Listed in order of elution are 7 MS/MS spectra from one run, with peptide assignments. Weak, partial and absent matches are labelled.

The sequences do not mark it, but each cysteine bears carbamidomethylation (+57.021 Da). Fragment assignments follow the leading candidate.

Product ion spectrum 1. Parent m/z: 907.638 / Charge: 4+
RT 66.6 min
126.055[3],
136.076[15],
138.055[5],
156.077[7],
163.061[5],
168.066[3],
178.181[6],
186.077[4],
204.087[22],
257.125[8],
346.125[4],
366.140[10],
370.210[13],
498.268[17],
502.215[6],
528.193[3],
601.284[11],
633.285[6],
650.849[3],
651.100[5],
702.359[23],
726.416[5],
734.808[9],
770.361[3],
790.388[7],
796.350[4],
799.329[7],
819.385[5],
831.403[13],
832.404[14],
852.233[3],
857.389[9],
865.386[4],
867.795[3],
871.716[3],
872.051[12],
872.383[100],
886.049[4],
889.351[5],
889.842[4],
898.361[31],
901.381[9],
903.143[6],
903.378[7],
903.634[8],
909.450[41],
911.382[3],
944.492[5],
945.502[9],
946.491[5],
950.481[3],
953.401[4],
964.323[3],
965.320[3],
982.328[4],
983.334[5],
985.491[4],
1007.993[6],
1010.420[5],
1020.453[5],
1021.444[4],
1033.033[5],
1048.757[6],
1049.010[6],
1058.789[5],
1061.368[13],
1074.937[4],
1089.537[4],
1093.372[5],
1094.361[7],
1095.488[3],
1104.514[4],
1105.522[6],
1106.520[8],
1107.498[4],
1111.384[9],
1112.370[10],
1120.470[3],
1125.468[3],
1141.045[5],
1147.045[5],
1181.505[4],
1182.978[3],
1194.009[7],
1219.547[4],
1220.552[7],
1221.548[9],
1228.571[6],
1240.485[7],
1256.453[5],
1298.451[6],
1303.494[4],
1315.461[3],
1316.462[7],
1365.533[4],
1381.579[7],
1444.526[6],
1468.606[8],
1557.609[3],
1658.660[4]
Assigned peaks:
m/z 770.361: y(6)
m/z 857.389: y(7) +S
m/z 1020.453: y(8) +Y
m/z 1107.498: y(9) +S
m/z 1010.420: y(18)++
m/z 1074.937: y(19)++ +E
m/z 1125.468: y(20)++ +T
m/z 1182.978: y(21)++ +D
m/z 1240.485: y(22)++ +D
m/z 726.416: b(6)
m/z 985.491: b(9) +SN(deam)G
m/z 953.401: b(26)+++
m/z 502.215: y(8)-NH3++
m/z 1365.533: y(11)-NH3
m/z 796.350: b(14)-NH3++
m/z 903.143: precursor-H2O++++
m/z 903.378: precursor-NH3++++
m/z 136.076: imm Y
m/z 903.634: precursor-NH3++++ isotope
Peptide matches: {"RLLDDISN(deam)GYDDTEDGGHTLGDCSYSYETTEK": "85%", "other": "15%"}
Mods: deamidation on N8
Matched intensity: 14%
Cleavages seen: 11 of 31
Order taken from the database: R1-I6, S7-G9, D15-C23, Y27-K32

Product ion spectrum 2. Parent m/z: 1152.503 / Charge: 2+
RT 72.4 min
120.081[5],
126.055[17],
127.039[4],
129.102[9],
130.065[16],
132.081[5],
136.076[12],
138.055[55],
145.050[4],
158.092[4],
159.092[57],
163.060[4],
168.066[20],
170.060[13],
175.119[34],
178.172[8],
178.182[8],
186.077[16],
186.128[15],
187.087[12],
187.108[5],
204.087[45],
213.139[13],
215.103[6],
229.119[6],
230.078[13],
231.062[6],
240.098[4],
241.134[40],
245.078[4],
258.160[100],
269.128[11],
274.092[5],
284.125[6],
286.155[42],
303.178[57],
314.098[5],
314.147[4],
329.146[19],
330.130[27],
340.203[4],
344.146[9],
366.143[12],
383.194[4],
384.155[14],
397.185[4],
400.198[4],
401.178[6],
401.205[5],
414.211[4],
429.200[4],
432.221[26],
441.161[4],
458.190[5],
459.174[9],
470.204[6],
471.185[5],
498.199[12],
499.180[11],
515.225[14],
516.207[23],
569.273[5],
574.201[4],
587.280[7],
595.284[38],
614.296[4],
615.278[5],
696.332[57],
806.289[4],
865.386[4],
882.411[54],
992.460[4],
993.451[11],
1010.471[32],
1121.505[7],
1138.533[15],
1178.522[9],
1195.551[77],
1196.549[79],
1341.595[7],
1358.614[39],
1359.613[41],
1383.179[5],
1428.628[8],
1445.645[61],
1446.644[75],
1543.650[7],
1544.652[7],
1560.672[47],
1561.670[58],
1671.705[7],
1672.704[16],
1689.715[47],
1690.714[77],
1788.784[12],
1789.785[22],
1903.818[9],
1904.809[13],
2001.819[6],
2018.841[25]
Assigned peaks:
m/z 175.119: y(1) +R
m/z 303.178: y(2) +Q
m/z 432.221: y(3) +E
m/z 595.284: y(4) +Y
m/z 696.332: y(5) +T
m/z 882.411: y(6) +W
m/z 1010.471: y(7) +Q
m/z 1138.533: y(8) +Q
m/z 1195.551: y(9) +G
m/z 1358.614: y(10) +Y
m/z 1445.645: y(11) +S
m/z 1560.672: y(12) +D
m/z 1689.715: y(13) +E
m/z 1788.784: y(14) +V
m/z 1903.818: y(15) +D
m/z 2018.841: y(16) +N(deam)
m/z 286.155: b(2) +WV
m/z 401.178: b(3) +N(deam)
m/z 516.207: b(4) +D
m/z 615.278: b(5) +V
m/z 2001.819: b(16)
m/z 158.092: y(1)-NH3
m/z 414.211: y(3)-H2O
m/z 865.386: y(6)-NH3
m/z 992.460: y(7)-H2O
m/z 993.451: y(7)-NH3
m/z 1121.505: y(8)-NH3
m/z 1178.522: y(9)-NH3
m/z 1341.595: y(10)-NH3
m/z 1428.628: y(11)-NH3
m/z 1543.650: y(12)-NH3
m/z 1671.705: y(13)-H2O
m/z 384.155: b(3)-NH3
m/z 498.199: b(4)-H2O
m/z 499.180: b(4)-NH3
m/z 258.160: a(2)
m/z 587.280: a(5)
m/z 187.108: int. VN(deam)-CO
m/z 215.103: int. VN(deam)
m/z 229.119: int. VE
m/z 231.062: int. N(deam)D
m/z 245.078: int. ED
m/z 314.147: int. GQQ
m/z 330.130: int. VN(deam)D
m/z 344.146: int. DVE
m/z 429.200: int. VN(deam)DV
m/z 459.174: int. N(deam)DVE
m/z 136.076: imm Y
m/z 159.092: imm W
m/z 1196.549: y(9) isotope
m/z 1359.613: y(10) isotope
m/z 1446.644: y(11) isotope
m/z 1544.652: y(12)-NH3 isotope
m/z 1561.670: y(12) isotope
m/z 1690.714: y(13) isotope
m/z 1789.785: y(14) isotope
m/z 1904.809: y(15) isotope
Peptide matches: {"WVN(deam)DVEDSYGQQWTYEQR": "98%"}
Mods: deamidation on N3
Matched intensity: 75%
Cleavages seen: 16 of 17
Order taken from the database: W1-V2

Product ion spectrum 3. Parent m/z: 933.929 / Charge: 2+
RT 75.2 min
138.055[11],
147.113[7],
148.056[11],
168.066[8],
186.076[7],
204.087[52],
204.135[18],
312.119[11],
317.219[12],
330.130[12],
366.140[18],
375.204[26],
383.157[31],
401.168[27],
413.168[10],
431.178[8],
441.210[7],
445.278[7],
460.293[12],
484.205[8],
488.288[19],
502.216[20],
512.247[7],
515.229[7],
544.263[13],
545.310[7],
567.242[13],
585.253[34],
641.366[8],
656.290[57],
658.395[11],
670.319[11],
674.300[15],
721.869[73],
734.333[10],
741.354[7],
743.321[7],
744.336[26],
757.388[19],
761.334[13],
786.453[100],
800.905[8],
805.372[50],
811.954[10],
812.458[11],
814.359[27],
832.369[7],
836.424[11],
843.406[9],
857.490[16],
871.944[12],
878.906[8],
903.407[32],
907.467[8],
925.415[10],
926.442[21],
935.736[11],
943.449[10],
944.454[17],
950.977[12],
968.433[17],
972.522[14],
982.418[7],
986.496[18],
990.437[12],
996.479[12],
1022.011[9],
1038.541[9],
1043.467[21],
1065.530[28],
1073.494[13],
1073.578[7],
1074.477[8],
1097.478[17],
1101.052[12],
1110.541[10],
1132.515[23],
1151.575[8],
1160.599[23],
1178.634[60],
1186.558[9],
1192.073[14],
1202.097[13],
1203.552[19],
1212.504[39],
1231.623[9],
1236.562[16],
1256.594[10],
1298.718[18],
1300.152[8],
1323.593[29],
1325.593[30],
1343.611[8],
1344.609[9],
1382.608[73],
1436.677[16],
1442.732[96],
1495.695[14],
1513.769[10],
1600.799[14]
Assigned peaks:
m/z 515.229: y(4)
m/z 744.336: y(6) +TQ
m/z 843.406: y(7) +V
m/z 944.454: y(8) +T
m/z 1073.494: y(9) +E
m/z 1236.562: y(10) +Y
m/z 1323.593: y(11) +S
m/z 1436.677: y(12) +L
m/z 431.178: b(4)
m/z 544.263: b(5) +L
m/z 926.442: y(8)-H2O
m/z 413.168: b(4)-H2O
m/z 925.415: precursor-NH3++
Peptide matches: {"EDSVLSYETVTQMEVH": "90%"}
Mods: none
Matched intensity: 11%
Cleavages seen: 8 of 15
Cleavage: one end was not made by the enzyme
Order taken from the database: E1-V4, T11-Q12, M13-H16

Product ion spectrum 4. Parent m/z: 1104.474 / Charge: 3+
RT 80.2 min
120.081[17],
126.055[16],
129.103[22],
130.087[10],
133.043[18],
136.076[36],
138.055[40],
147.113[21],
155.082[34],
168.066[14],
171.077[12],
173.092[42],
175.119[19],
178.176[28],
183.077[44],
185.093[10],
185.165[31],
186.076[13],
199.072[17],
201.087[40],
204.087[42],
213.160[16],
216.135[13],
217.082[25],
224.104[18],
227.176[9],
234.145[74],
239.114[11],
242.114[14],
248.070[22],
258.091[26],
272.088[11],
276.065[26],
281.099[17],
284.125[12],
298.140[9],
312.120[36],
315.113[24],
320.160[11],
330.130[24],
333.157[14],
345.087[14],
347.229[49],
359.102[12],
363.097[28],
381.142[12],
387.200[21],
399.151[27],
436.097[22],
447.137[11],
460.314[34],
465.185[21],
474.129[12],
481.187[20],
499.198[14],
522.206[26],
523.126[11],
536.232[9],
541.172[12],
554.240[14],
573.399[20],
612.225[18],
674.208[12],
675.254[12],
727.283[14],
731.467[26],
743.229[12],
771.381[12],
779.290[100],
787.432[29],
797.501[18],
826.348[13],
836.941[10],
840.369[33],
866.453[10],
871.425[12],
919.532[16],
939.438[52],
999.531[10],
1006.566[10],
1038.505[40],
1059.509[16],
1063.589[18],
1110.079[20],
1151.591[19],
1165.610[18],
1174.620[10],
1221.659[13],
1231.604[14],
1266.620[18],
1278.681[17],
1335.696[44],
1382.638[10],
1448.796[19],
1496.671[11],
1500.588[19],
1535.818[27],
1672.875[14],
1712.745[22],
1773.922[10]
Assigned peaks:
m/z 281.099: y(2) +MM
m/z 465.185: y(4) +PS
m/z 522.206: y(5) +G
m/z 779.290: y(7) +PC
m/z 1500.588: y(14)
m/z 213.160: b(2) +VI
m/z 840.369: b(8)
m/z 939.438: b(9) +V
m/z 1038.505: b(10) +V
m/z 1151.591: b(11) +L
m/z 1266.620: b(12) +D
m/z 1496.671: b(14) +DD
m/z 1712.745: b(16) +TD
m/z 185.165: a(2)
m/z 224.104: int. GPS-H2O
m/z 242.114: int. GPS
m/z 315.113: int. PCG
m/z 320.160: int. VGY
m/z 345.087: int. DCS-H2O
m/z 363.097: int. DCS
m/z 447.137: int. DDDT
m/z 499.198: int. PCGPS
m/z 133.043: imm C(cam)
m/z 136.076: imm Y
Peptide matches: {"VIDCSGAHVVLDDDTDVGYVEDGTPCGPSMM": "90%"}
Mods: only the fixed ones
Matched intensity: 29%
Cleavages seen: 13 of 30
Cleavage: one end was not made by the enzyme
Order taken from the database: V1-I2, D3-H8, T15-D16, G18-T24, P25-C26, P28-S29

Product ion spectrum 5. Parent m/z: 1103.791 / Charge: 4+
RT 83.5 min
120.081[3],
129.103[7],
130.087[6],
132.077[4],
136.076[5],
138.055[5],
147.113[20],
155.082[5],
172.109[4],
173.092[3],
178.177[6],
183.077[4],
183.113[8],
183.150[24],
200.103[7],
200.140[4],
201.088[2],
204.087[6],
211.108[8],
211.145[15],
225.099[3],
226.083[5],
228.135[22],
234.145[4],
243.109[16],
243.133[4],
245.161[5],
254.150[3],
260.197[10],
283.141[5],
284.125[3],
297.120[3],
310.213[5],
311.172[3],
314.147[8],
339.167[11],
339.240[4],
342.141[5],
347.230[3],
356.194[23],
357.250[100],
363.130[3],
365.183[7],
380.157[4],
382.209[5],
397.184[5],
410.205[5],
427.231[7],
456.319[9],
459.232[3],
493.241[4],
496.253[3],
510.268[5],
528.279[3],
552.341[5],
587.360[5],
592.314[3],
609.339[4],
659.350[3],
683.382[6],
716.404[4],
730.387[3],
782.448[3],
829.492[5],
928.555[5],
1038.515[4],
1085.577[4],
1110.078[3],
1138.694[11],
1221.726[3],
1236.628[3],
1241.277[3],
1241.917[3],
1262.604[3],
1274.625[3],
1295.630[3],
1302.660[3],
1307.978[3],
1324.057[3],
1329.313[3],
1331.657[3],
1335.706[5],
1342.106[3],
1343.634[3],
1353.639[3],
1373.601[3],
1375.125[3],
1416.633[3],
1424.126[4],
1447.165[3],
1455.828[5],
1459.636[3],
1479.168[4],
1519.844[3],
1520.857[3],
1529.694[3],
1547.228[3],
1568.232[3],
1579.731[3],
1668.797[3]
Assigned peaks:
m/z 147.113: y(1) +K
m/z 260.197: y(2) +L
m/z 357.250: y(3) +P
m/z 456.319: y(4) +V
m/z 587.360: y(5) +M
m/z 716.404: y(6) +E
m/z 829.492: y(7) +L
m/z 928.555: y(8) +V
m/z 1138.694: y(10) +PI
m/z 1519.844: y(13) +SFM(ox)
m/z 1262.604: y(33)+++
m/z 1295.630: y(34)+++ +V
m/z 1329.313: y(35)+++ +T
m/z 228.135: b(2) +LN
m/z 356.194: b(3) +Q
m/z 427.231: b(4) +A
m/z 528.279: b(5) +T
m/z 1085.577: b(10)
m/z 1447.165: b(26)++
m/z 129.103: y(1)-H2O
m/z 130.087: y(1)-NH3
m/z 339.240: y(3)-H2O
m/z 1221.726: y(11)-CH4SO
m/z 1455.828: y(13)-CH4SO
m/z 211.108: b(2)-NH3
m/z 339.167: b(3)-NH3
m/z 410.205: b(4)-NH3
m/z 510.268: b(5)-H2O
m/z 609.339: b(6)-H2O
m/z 1335.706: b(13)-NH3
m/z 200.140: a(2)
m/z 155.082: int. PG
m/z 172.109: int. QA-CO
m/z 173.092: int. AT
m/z 183.150: int. PI-CO
m/z 200.103: int. QA
m/z 211.145: int. PI
m/z 225.099: int. HS
m/z 243.109: int. NQ
m/z 243.133: int. EI
m/z 310.213: int. PIV
m/z 314.147: int. NQA
m/z 459.232: int. TSNR
m/z 552.341: int. PIVLE
m/z 683.382: int. PIVLEM
m/z 120.081: imm F
m/z 136.076: imm Y
m/z 1520.857: y(13) isotope
Peptide matches: {"LNQATVTSNRPGLFYGQCSEICGSN(deam)HSFM(ox)PIVLEMVPLK": "55%", "LNQATVTSNRPGLFYGQCSEICGSNHSFM(ox)PIVLEMVPLK with an M+1 precursor": "15%", "LNQATVTSNRPGLFYGQ(deam)CSEICGSNHSFM(ox)PIVLEMVPLK": "10%", "other": "20%"}

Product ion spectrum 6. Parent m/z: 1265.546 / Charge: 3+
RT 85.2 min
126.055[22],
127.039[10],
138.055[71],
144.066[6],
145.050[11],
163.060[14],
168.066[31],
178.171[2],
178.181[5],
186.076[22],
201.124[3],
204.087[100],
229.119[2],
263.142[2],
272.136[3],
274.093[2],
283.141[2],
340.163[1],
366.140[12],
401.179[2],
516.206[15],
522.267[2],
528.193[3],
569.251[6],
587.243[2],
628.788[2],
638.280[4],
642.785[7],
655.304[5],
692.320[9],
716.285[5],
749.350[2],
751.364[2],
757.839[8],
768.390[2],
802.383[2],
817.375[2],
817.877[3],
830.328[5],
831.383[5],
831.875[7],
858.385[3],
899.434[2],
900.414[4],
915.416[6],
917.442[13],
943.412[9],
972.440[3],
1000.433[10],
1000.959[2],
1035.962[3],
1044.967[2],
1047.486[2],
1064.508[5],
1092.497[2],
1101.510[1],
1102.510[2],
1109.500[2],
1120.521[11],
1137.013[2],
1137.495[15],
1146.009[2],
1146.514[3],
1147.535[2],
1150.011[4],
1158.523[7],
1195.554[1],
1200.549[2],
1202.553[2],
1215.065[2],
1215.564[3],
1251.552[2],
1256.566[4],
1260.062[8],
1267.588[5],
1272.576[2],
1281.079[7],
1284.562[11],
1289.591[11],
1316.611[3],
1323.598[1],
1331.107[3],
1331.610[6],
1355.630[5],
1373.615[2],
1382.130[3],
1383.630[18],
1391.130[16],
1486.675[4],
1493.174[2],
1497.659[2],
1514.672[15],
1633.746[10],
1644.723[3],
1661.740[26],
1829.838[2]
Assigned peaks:
m/z 1092.497: y(10)
m/z 1102.510: y(19)++
m/z 1382.130: y(24)++
m/z 1497.659: y(27)++ +GSS
m/z 900.414: y(16)-H2O++
m/z 1373.615: y(24)-NH3++
Peptide matches: {"VPTEEEDGSSLEADMECPNQRPTESSDVDANEKK with an M+1 precursor": "25%", "DLEPWDAGELTASEELELENDVSN(deam)GWDPNDMFR": "15%", "DLEPWDAGELTASEELELEN(deam)DVSNGWDPNDMFR": "10%", "other": "50%"}

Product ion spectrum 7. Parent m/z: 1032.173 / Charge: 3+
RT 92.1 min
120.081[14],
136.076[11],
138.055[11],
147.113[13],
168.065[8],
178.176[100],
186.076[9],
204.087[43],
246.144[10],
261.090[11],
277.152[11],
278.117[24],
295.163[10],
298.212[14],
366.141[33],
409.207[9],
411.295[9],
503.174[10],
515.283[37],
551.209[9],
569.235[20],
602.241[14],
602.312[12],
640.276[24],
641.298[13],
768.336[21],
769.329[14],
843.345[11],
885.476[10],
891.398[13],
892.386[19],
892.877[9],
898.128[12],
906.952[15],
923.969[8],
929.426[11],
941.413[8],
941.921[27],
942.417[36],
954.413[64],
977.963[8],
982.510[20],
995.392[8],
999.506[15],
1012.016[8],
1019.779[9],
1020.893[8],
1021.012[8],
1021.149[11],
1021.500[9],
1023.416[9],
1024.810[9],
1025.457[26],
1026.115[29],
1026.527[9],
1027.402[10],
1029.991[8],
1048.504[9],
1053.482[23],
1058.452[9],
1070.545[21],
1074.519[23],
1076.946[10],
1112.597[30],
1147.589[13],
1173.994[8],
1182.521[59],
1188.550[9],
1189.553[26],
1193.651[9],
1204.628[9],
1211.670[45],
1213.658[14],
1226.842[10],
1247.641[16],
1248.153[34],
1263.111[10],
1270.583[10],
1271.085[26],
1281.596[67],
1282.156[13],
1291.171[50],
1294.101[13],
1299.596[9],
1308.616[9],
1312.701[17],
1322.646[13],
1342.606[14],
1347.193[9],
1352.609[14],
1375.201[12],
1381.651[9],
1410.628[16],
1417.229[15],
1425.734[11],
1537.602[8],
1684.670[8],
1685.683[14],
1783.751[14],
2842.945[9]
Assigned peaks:
m/z 147.113: y(1) +K
m/z 409.207: y(3) +DF
m/z 569.235: y(4) +C
m/z 640.276: y(5) +A
m/z 768.336: y(6) +Q
m/z 954.413: y(7) +W
m/z 1053.482: y(8) +V
m/z 1182.521: y(9) +E
m/z 1281.596: y(10) +V
m/z 641.298: y(10)++
m/z 891.398: y(16)++
m/z 941.921: y(17)++ +T
m/z 298.212: b(3) +AIL
m/z 411.295: b(4) +L
m/z 885.476: b(9)
m/z 999.506: b(10) +N
m/z 1112.597: b(11) +L
m/z 1211.670: b(12) +V
m/z 1312.701: b(13) +T
m/z 277.152: y(2)-NH3
m/z 1188.550: y(22)-H2O++
m/z 1193.651: b(12)-H2O
m/z 120.081: imm F
m/z 942.417: y(17)++ isotope
Peptide matches: {"AILLSSDGQNLVTGGDN(deam)GVVEVWQACDFK with an M+1 precursor": "90%"}
Mods: deamidation on N17
Matched intensity: 33%
Cleavages seen: 16 of 28
Order taken from the database: A1-L3, S5-Q9, G14-V19, D27-F28

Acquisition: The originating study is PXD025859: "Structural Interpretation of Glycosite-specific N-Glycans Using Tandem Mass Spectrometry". The study develops StrucGP, an algorithm for interpreting site-specific N-glycan structures on intact glycopeptides from tandem mass spectra. Intact glycopeptides from mouse brain, Drosophila cells and a mixture of four standard glycoproteins were analysed, using different combinations of desalting and enrichment columns and exoglycosidase digestions (sialidase, fucosidase, hexosaminidase, galactosidase) to validate the structure assignments. Conditions of this sample: organism: Mus musculus; material: brain; treatment: hexosaminidase. Digestion enzyme: trypsin. For these measurements the instrument was Orbitrap Fusion Lumos and fragmentation was done by HCD.